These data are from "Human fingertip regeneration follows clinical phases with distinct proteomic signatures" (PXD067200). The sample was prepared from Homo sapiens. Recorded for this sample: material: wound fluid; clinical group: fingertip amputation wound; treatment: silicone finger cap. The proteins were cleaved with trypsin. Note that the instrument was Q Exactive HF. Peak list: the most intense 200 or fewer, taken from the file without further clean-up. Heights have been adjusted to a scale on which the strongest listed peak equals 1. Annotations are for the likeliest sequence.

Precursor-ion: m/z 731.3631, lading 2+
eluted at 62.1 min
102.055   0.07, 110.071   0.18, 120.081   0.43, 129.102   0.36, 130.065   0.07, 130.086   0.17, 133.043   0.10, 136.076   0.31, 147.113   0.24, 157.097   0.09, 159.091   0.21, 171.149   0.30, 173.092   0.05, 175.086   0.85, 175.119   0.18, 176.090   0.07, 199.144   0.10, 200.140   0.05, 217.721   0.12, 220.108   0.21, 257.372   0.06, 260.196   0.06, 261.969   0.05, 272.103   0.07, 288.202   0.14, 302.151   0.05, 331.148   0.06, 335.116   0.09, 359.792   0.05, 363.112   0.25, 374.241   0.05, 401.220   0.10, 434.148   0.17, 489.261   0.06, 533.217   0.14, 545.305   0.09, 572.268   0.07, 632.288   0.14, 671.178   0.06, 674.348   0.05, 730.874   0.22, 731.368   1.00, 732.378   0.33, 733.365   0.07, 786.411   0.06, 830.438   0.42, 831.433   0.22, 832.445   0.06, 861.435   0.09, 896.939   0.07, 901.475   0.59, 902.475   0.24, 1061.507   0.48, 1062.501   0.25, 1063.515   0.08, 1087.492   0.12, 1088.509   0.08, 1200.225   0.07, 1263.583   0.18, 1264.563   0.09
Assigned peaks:
* 175.119 = y(1)
* 288.202 = y(2)
* 545.305 = y(4)
* 674.348 = y(5)
* 830.438 = y(7)
* 901.475 = y(8)
* 1061.507 = y(9)
* 1263.583 = y(10)
* 199.144 = b(2)
* 401.220 = b(3)
* 632.288 = b(5)
* 171.149 = a(2)
* 731.368 = parent++
* 434.148 = W(ox)C(cam)A internal
* 533.217 = VW(ox)C(cam)A internal
* 102.055 = imm. E
* 133.043 = imm. C(cam)
* 159.091 = imm. W
* 902.475 = y(8) isotope
* 1062.501 = y(9) isotope
First choice: VVW(ox)C(cam)AVGEQELR
Confidence: fairly high
Competing matches: n/a
Chemical formula: C63H100N18O20S
Monoisotopic mass: 1460.7082 Da
Protein match: Lactotransferrin (LTF, P02788)
Location: 364-375
Protein's organism: Homo sapiens